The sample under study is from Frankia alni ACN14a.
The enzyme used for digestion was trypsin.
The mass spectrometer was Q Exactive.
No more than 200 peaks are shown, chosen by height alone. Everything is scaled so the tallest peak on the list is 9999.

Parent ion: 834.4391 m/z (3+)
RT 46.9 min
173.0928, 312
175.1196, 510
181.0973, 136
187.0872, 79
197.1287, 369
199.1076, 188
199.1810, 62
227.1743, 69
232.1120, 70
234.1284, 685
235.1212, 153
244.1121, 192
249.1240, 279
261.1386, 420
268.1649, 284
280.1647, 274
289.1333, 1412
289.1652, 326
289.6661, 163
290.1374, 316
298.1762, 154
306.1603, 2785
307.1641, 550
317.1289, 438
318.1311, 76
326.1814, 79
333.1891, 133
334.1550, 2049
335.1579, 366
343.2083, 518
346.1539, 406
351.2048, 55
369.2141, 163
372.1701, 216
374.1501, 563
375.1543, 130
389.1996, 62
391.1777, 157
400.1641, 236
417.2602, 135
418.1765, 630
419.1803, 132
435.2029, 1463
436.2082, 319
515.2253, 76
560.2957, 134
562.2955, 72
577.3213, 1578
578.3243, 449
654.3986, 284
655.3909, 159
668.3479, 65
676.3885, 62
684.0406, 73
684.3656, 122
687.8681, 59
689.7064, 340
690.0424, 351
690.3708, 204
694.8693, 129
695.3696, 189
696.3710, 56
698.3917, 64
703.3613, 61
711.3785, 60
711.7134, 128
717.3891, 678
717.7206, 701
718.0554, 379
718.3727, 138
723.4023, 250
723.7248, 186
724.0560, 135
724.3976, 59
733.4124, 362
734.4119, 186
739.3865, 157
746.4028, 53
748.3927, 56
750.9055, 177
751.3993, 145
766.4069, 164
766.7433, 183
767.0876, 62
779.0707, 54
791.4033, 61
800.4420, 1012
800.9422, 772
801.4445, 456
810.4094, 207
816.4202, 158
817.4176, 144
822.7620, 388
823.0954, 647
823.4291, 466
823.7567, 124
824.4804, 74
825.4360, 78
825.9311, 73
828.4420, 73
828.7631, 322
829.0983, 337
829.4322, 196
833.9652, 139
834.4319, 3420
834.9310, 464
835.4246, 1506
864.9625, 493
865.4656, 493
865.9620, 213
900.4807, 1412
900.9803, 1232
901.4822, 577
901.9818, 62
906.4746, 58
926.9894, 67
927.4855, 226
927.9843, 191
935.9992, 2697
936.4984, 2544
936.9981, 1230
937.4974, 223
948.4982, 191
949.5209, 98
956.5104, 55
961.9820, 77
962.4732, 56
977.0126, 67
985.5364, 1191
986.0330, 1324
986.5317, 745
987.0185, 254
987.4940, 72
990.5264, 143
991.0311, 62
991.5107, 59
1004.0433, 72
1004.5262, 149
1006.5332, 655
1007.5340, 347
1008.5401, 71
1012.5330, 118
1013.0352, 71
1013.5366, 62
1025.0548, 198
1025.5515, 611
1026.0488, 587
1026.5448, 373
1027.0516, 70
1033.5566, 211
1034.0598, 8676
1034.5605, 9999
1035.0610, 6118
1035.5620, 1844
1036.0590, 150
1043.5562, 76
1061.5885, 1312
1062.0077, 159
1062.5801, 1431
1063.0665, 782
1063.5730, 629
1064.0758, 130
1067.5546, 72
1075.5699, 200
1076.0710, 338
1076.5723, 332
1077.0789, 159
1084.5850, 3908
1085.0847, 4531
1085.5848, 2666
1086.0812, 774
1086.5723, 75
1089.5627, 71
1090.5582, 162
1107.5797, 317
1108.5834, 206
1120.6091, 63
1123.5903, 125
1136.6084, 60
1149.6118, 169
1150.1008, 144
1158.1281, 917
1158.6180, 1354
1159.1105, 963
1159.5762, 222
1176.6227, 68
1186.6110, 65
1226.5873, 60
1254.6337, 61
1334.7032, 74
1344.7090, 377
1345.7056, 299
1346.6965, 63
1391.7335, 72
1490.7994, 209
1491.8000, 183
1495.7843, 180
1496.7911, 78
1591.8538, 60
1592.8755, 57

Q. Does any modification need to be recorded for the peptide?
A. Modifications to report: none.

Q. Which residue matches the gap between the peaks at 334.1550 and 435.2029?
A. Observed 101.0479, residue mass 101.0477, matched to threonine (T).

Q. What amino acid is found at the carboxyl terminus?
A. Arginine (R).

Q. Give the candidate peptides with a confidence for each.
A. {"WFTPVAAEVRPADLNTGVPHPAR": "very high"}

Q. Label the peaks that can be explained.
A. 175.1196 = y(1), 343.2083 = y(3), 577.3213 = y(5), 289.1652 = y(5)++, 676.3885 = y(6), 733.4124 = y(7), 948.4982 = y(9), 1061.5885 = y(10), 1176.6227 = y(11), 1344.7090 = y(13), 750.9055 = y(14)++, 800.4420 = y(15)++, 864.9625 = y(16)++, 900.4807 = y(17)++, 935.9992 = y(18)++, 985.5364 = y(19)++, 1034.0598 = y(20)++, 689.7064 = y(20)+++, 1084.5850 = y(21)++, 1158.1281 = y(22)++, 334.1550 = b(2), 435.2029 = b(3), 326.1814 = y(3)-NH3, 560.2957 = y(5)-NH3, 1159.5762 = y(11)-NH3, 926.9894 = y(18)-H2O++, 927.4855 = y(18)-NH3++, 977.0126 = y(19)-NH3++, 1025.0548 = y(20)-H2O++, 1025.5515 = y(20)-NH3++, 1075.5699 = y(21)-H2O++, 1076.0710 = y(21)-NH3++, 1149.6118 = y(22)-NH3++, 825.4360 = b(15)-H2O++, 306.1603 = a(2), 828.4420 = parent-H2O+++, 828.7631 = parent-NH3+++, 181.0973 = internal-TP-H2O, 197.1287 = internal-PV, 199.1076 = internal-TP, 235.1212 = internal-PH, 249.1240 = internal-FT, 268.1649 = internal-PVA, 280.1647 = internal-TPV-H2O, 298.1762 = internal-TPV, 369.2141 = internal-TPVA, 289.6661 = y(5)++ isotope, 307.1641 = a(2) isotope, 335.1579 = b(2) isotope, 436.2082 = b(3) isotope, 578.3243 = y(5) isotope, 690.0424 = y(20)+++ isotope, 690.3708 = y(20)+++ 2nd isotope, 734.4119 = y(7) isotope, 800.9422 = y(15)++ isotope, 801.4445 = y(15)++ 2nd isotope, 825.9311 = b(15)-H2O++ isotope, 829.0983 = parent-NH3+++ isotope, 829.4322 = parent-NH3+++ 2nd isotope, 865.4656 = y(16)++ isotope, 865.9620 = y(16)++ 2nd isotope, 900.9803 = y(17)++ isotope, 901.4822 = y(17)++ 2nd isotope, 901.9818 = y(17)++ 3rd isotope, 927.9843 = y(18)-NH3++ isotope, 936.4984 = y(18)++ isotope, 936.9981 = y(18)++ 2nd isotope, 937.4974 = y(18)++ 3rd isotope, 986.0330 = y(19)++ isotope, 986.5317 = y(19)++ 2nd isotope, 1026.0488 = y(20)-NH3++ isotope, 1026.5448 = y(20)-NH3++ 2nd isotope, 1027.0516 = y(20)-NH3++ 3rd isotope, 1034.5605 = y(20)++ isotope, 1035.0610 = y(20)++ 2nd isotope, 1035.5620 = y(20)++ 3rd isotope, 1076.5723 = y(21)-NH3++ isotope, 1077.0789 = y(21)-NH3++ 2nd isotope, 1085.0847 = y(21)++ isotope, 1085.5848 = y(21)++ 2nd isotope, 1086.0812 = y(21)++ 3rd isotope, 1345.7056 = y(13) isotope